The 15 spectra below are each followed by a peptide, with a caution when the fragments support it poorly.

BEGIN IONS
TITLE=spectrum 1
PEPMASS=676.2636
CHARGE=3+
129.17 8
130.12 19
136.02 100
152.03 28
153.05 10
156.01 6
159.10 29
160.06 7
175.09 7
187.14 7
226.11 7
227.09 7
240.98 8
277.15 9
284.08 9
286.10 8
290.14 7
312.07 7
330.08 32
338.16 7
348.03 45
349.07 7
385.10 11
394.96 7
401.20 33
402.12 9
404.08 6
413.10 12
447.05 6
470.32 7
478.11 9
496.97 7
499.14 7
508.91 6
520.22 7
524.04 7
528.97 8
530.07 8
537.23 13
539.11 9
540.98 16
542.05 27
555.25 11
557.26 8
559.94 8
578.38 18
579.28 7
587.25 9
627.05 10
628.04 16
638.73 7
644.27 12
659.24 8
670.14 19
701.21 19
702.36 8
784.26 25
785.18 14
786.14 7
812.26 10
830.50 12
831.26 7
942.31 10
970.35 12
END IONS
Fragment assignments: 159.10 [imm(W)], 286.10 [b2], 330.08 [y3-NH3], 401.20 [b3], 402.12 [b3 isotope], 404.08 [y4], 530.07 [y6-H3PO4], 537.23 [b5-H2O], 555.25 [b5], 587.25 [y7-H3PO4], 628.04 [y6], 644.27 [y8-H3PO4], 670.14 [b6], 701.21 [y9-H3PO4], 702.36 [y9-H3PO4 isotope], 784.26 [b7], 785.18 [b7 isotope], 812.26 [b15++], 942.31 [a8], 970.35 [b8]
Hits: {"REDPGDNWEEGGGGS[Phospho]GAEK": "99%"}
Modifications: phosphorylation on S15 | Theoretical neutral mass: 2025.7702 Da | Protein match: Protein CDV3 (Cdv3, Q4VAA2)

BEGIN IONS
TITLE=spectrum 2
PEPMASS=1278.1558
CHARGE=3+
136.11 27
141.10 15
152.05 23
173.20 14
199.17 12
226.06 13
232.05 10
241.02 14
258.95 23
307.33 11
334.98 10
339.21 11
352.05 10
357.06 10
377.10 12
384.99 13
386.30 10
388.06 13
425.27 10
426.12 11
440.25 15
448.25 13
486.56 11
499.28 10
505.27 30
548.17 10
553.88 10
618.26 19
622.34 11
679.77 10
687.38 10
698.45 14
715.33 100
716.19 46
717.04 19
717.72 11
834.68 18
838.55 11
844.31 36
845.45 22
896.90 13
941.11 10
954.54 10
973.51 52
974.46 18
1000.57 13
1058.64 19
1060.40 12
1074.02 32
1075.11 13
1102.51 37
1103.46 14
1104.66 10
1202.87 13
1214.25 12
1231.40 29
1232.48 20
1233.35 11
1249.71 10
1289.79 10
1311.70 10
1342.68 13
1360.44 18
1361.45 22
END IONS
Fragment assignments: no ion series assigned
Hits: unknown

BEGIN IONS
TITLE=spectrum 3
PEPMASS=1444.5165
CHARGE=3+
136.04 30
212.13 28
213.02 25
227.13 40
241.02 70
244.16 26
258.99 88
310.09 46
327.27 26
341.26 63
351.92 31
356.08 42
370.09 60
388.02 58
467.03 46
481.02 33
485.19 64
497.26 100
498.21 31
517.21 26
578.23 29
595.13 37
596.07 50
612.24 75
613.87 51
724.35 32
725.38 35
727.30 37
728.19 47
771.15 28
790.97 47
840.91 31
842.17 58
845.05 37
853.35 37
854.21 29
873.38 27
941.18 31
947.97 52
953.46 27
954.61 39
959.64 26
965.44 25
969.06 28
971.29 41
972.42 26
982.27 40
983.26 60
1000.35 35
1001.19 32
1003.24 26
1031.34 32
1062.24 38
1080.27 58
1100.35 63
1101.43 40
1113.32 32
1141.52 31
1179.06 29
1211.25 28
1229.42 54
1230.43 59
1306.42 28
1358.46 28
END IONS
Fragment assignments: no ion series assigned
Hits: no reliable match

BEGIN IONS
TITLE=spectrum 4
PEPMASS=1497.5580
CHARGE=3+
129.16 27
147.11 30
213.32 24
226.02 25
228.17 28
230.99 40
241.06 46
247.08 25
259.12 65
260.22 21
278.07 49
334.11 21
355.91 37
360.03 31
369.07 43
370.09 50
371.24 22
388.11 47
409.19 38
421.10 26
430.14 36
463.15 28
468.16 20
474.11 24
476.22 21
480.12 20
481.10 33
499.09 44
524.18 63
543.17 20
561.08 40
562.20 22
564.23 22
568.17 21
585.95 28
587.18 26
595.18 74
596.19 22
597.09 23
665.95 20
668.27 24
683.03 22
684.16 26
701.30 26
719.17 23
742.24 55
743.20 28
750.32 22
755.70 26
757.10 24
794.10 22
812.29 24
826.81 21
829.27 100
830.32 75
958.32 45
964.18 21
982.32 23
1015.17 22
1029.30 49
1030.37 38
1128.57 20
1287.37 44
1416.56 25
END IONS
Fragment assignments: no ion series assigned
Hits: unknown

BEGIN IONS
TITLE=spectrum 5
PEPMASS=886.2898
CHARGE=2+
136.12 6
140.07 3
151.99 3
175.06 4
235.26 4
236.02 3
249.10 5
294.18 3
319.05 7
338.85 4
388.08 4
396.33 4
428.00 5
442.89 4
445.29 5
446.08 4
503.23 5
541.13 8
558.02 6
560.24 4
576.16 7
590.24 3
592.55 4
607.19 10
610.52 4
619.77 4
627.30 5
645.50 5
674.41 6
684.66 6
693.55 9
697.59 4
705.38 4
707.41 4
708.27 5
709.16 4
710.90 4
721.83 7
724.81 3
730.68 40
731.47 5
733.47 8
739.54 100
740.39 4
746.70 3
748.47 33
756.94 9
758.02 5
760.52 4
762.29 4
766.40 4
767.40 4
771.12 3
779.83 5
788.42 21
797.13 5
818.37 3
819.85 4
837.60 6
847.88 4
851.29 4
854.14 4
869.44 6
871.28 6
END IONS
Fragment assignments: 175.06 [y1], 294.18 [b2], 319.05 [y3], 388.08 [y4-H3PO4], 445.29 [y5-H3PO4], 590.24 [b4], 607.19 [b5-H3PO4], 705.38 [b5], 730.68 [y12-H2O++], 739.54 [y12++], 851.29 [b7-H3PO4]
Hits: {"RHES[Phospho]DEDS[Phospho]LGS[Phospho]SGR": "75%", "RHES[Phospho]DEDS[Phospho]LGSS[Phospho]GR": "25%"}
Too few site-determining ions to place the modification firmly.
Protein match: Eukaryotic elongation factor 2 kinase (Eef2k, O08796)

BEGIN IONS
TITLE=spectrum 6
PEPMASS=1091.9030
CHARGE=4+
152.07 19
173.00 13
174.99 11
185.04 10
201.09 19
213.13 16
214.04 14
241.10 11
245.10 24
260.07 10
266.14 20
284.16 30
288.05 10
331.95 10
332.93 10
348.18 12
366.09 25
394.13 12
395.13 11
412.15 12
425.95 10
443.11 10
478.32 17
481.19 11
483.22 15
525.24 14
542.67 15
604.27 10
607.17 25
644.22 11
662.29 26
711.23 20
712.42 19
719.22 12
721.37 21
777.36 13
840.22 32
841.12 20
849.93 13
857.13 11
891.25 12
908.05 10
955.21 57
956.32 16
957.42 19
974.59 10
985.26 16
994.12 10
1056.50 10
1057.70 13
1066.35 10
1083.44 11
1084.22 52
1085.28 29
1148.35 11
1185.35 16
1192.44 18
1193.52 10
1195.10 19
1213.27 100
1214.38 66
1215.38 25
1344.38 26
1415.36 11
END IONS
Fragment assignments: 201.09 [a2], 241.10 [b4++], 284.16 [y2], 348.18 [b3-H2O], 366.09 [b3], 394.13 [y3-H2O], 412.15 [y3], 478.32 [b8++], 481.19 [b4], 483.22 [y8++], 525.24 [y4], 542.67 [b9++], 607.17 [b10++], 662.29 [y5], 711.23 [b6], 777.36 [y6], 840.22 [b7], 841.12 [b7 isotope], 849.93 [b15-H3PO4++], 857.13 [y23+++], 955.21 [b8], 1066.35 [y9], 1084.22 [b9], 1085.28 [b9 isotope], 1185.35 [a10], 1192.44 [y11-H3PO4], 1193.52 [y11-H3PO4 isotope], 1213.27 [b10], 1214.38 [b10 isotope], 1344.38 [b11], 1415.36 [b12]
Hits: {"DLHDDDEDEEMAET[Phospho]ADGDSMNVEESSQGS[Phospho]TTSDHLQHK": "10%", "DLHDDDEDEEMAETADGDS[Phospho]MNVEESSQGS[Phospho]TTSDHLQHK": "5%", "DLHDDDEDEEMAET[Phospho]ADGDSMNVEESSQGST[Phospho]TSDHLQHK": "5%", "DLHDDDEDEEMAETADGDS[Phospho]MNVEESSQGST[Phospho]TSDHLQHK": "5%"}
Too few site-determining ions to place the modification firmly.

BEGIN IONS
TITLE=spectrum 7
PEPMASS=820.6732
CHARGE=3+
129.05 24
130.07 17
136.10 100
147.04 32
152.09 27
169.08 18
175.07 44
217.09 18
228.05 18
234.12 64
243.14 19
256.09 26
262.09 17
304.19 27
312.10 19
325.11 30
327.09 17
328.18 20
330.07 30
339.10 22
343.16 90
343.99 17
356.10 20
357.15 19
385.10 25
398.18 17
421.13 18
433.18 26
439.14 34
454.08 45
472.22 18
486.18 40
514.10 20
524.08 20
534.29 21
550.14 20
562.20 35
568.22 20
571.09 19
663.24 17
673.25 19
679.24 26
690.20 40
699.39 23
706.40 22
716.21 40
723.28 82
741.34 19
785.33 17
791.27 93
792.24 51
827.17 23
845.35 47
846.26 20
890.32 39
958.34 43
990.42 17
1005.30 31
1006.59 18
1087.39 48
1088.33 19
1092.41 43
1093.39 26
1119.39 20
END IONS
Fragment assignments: 175.07 [y1], 217.09 [y3++], 228.05 [b2], 304.19 [y2], 328.18 [a3], 339.10 [b3-NH3], 356.10 [b3], 433.18 [y3], 472.22 [a5], 562.20 [y4], 571.09 [b6 or b12-H3PO4++], 673.25 [y5-NH3], 679.24 [b14-H3PO4++], 690.20 [y5], 791.27 [y6], 792.24 [y6 isotope], 890.32 [y7], 1005.30 [y8], 1092.41 [y9], 1093.39 [y9 isotope]
Hits: {"LNQSGAS[Phospho]VGTDEESDVTQEEER": "50%", "LNQS[Phospho]GASVGTDEESDVTQEEER": "25%", "LNQSGASVGT[Phospho]DEESDVTQEEER": "20%"}
Too few site-determining ions to place the modification firmly.
Protein match: E3 SUMO-protein ligase RanBP2 (Ranbp2, Q9ERU9)

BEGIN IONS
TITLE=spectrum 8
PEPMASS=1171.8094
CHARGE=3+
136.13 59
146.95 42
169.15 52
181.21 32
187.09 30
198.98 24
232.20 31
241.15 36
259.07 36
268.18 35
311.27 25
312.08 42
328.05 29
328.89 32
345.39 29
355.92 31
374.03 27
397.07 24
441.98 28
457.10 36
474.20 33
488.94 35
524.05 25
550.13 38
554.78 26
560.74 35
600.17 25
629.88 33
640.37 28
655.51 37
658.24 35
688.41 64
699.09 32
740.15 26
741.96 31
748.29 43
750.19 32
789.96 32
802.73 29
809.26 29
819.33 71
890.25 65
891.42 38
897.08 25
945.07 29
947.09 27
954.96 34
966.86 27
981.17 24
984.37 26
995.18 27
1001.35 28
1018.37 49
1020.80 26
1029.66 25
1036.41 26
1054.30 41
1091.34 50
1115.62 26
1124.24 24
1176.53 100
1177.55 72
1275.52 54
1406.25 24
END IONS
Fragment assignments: no ion series assigned
Hits: no reliable match

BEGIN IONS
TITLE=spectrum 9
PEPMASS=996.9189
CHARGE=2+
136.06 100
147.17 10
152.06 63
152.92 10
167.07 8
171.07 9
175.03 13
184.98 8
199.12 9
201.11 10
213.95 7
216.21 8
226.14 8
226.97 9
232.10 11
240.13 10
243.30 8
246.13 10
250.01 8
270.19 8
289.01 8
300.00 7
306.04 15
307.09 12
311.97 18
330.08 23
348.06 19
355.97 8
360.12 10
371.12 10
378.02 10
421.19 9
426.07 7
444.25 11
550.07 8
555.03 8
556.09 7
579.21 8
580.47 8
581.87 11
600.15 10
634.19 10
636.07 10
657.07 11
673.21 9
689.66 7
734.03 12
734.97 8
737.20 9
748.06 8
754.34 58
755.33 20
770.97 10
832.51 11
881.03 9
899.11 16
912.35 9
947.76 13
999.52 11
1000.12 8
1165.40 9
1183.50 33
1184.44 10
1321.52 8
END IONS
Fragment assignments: 175.03 [y1], 201.11 [b2], 246.13 [y2], 270.19 [b3-H3PO4], 371.12 [b4-H3PO4], 600.15 [y6], 657.07 [y7], 754.34 [y8], 755.33 [y8 isotope], 912.35 [y10], 947.76 [parent-H3PO4++], 999.52 [y11], 1183.50 [y13], 1184.44 [y13 isotope]
Hits: {"SLS[Phospho]TSSS[Phospho]PSSGTPGPSGLAR": "30%", "SLSTS[Phospho]SS[Phospho]PSSGTPGPSGLAR": "15%", "SLST[Phospho]SSS[Phospho]PSSGTPGPSGLAR": "10%", "SLSTSS[Phospho]S[Phospho]PSSGTPGPSGLAR": "10%"}
Too few site-determining ions to place the modification firmly.

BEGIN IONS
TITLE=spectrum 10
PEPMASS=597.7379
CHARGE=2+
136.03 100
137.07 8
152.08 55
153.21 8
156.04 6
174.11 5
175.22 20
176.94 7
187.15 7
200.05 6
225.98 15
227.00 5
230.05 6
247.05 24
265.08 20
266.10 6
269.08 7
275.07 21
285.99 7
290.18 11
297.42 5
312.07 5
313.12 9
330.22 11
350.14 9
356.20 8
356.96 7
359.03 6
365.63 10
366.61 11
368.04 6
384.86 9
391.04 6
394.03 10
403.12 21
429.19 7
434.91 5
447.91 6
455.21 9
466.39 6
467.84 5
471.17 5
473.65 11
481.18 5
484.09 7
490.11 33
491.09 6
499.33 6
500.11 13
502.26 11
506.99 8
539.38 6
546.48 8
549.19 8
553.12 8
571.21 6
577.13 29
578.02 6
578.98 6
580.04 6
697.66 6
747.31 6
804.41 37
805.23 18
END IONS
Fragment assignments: 136.03 [imm(Y)], 175.22 [y1], 265.08 [a2], 275.07 [b2-H2O], 290.18 [y2], 350.14 [b3], 403.12 [y3], 490.11 [y4], 491.09 [y4 isotope], 577.13 [y5], 578.02 [y5 isotope], 747.31 [y7-H3PO4], 804.41 [y8-H3PO4], 805.23 [y8-H3PO4 isotope]
Hits: {"EYGS[Phospho]TSSIDR": "80%", "EYGST[Phospho]SSIDR": "15%"}
Too few site-determining ions to place the modification firmly.
Protein match: Signal-induced proliferation-associated 1-like protein 2 (Sipa1l2, Q80TE4)

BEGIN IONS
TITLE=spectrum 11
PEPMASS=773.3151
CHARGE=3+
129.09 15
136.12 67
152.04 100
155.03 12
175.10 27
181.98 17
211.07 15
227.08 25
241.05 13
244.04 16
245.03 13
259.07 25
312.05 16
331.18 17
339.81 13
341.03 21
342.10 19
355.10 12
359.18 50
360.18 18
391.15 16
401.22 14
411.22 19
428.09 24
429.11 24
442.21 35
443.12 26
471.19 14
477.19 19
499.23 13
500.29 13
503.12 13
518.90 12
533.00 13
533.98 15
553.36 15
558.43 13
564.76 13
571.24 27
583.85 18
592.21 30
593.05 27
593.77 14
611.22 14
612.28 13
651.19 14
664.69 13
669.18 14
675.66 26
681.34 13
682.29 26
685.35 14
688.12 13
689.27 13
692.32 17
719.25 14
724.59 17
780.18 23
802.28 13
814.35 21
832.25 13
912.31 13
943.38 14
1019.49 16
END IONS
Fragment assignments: 136.12 [imm(Y)], 175.10 [y1], 211.07 [b2], 359.18 [y3], 360.18 [y3 isotope], 442.21 [y4-H3PO4], 503.12 [b4], 571.24 [y5-H3PO4], 669.18 [y5], 814.35 [y7-H3PO4], 912.31 [y7], 943.38 [y8-H3PO4], 1019.49 [b9]
Hits: {"LPEYSQTAEEEEDQET[Phospho]PSR": "90%", "LPEYSQTAEEEEDQETPS[Phospho]R": "5%"}
Too few site-determining ions to place the modification firmly.
Modifications: phosphorylation on T16 | Theoretical neutral mass: 2316.9271 Da | Protein match: Apoptotic chromatin condensation inducer in the nucleus (Acin1, Q9JIX8)

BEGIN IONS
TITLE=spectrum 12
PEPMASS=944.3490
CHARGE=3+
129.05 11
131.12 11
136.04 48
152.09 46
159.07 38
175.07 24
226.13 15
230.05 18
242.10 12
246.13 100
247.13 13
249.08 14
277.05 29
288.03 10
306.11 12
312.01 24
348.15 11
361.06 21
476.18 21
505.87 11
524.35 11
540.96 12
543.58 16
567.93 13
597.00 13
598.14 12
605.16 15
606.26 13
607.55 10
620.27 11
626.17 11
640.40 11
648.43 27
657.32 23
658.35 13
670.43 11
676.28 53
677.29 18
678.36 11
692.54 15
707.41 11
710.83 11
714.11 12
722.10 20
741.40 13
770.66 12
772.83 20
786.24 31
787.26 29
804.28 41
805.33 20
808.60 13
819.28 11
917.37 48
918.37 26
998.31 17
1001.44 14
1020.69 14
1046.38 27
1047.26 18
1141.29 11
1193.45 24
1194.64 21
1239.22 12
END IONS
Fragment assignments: 131.12 [a2], 159.07 [b2], 175.07 [y1], 230.05 [b3], 246.13 [y2], 361.06 [y3], 476.18 [y4], 605.16 [y5], 620.27 [b12-H3PO4++], 676.28 [y6], 677.29 [y6 isotope], 770.66 [b15-H3PO4++], 786.24 [y7-H2O], 804.28 [y7], 917.37 [y8], 918.37 [y8 isotope], 998.31 [y18-H3PO4++], 1046.38 [y9], 1193.45 [y10], 1194.64 [y10 isotope]
Hits: {"TGAS[Phospho]QGRDS[Phospho]DSDDGEFEIQAEDDAR": "50%", "TGAS[Phospho]QGRDSDS[Phospho]DDGEFEIQAEDDAR": "25%", "TGASQGRDS[Phospho]DS[Phospho]DDGEFEIQAEDDAR": "20%"}
Too few site-determining ions to place the modification firmly.
Protein match: ATP-dependent RNA helicase DDX54 (Ddx54, Q8K4L0)

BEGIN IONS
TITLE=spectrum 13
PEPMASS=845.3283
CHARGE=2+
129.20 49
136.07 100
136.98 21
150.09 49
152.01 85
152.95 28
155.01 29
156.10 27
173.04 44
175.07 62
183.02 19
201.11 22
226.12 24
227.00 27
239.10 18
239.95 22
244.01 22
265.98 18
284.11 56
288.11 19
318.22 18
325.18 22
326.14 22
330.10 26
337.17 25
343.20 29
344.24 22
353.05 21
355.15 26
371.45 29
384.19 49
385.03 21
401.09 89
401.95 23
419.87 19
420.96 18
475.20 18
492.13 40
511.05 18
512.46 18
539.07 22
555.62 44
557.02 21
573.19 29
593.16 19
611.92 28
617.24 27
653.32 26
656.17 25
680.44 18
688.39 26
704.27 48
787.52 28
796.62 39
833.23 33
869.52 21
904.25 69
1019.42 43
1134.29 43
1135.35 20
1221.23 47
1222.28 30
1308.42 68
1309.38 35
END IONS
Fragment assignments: 175.07 [y1], 183.02 [b2-H3PO4], 284.11 [b3-H3PO4], 401.09 [y3], 401.95 [y3 isotope], 573.19 [b6-H3PO4], 617.24 [y5], 704.27 [y6], 796.62 [parent-H3PO4++], 833.23 [y7], 904.25 [y8], 1019.42 [y9], 1134.29 [y10], 1135.35 [y10 isotope], 1221.23 [y11], 1222.28 [y11 isotope], 1308.42 [y12], 1309.38 [y12 isotope]
Hits: {"S[Phospho]LTSSDDAESSEPER": "80%", "SLT[Phospho]SSDDAESSEPER": "15%"}
Too few site-determining ions to place the modification firmly.
Protein match: Biorientation of chromosomes in cell division protein 1-like 1 (Bod1l, E9Q6J5)

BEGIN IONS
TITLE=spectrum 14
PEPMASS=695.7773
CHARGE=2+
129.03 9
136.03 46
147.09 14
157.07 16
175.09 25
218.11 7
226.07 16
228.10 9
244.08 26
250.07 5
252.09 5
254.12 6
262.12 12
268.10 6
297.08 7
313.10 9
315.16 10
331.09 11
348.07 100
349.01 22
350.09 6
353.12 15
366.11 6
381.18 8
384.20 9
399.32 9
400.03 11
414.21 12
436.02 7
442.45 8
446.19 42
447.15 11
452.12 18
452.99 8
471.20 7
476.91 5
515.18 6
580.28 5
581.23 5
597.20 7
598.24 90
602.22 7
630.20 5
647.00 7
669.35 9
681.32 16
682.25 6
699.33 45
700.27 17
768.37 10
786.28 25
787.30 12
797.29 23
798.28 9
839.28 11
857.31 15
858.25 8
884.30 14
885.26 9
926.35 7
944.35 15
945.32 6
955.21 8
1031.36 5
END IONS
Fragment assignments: no ion series assigned
Hits: none found

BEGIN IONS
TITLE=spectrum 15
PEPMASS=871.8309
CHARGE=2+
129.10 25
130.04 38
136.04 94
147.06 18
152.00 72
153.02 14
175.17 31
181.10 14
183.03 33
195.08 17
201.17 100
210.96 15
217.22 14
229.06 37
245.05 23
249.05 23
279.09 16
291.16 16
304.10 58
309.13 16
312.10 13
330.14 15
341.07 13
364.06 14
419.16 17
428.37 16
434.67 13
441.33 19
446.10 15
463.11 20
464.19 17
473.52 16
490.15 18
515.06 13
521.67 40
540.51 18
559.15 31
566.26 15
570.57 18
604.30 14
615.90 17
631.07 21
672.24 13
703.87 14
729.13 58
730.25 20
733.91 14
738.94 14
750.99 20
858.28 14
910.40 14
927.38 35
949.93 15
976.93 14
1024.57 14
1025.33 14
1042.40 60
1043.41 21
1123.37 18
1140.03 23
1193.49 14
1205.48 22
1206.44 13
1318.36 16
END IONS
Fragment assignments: 136.04 [imm(Y)], 175.17 [y1], 201.17 [a2], 210.96 [b2-H2O], 229.06 [b2], 304.10 [y2], 419.16 [y3], 490.15 [y4], 559.15 [y5-H3PO4], 672.24 [y6-H3PO4], 729.13 [y7-H3PO4], 730.25 [y7-H3PO4 isotope], 858.28 [y8-H3PO4], 1025.33 [y9-H3PO4], 1123.37 [y9]
Hits: {"EVLYDS[Phospho]EGLS[Phospho]ADER": "99%"}
Modifications: phosphorylation on S6 and phosphorylation on S10 | Theoretical neutral mass: 1741.6485 Da | Protein match: Splicing factor, arginine/serine-rich 19 (Scaf1, Q5U4C3)

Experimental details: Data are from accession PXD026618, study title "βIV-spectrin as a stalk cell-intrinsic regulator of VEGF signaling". The specimen is from Mus musculus. Instrument | Orbitrap Fusion Lumos. Fragment masses are of low resolution, good to about 0.5 m/z.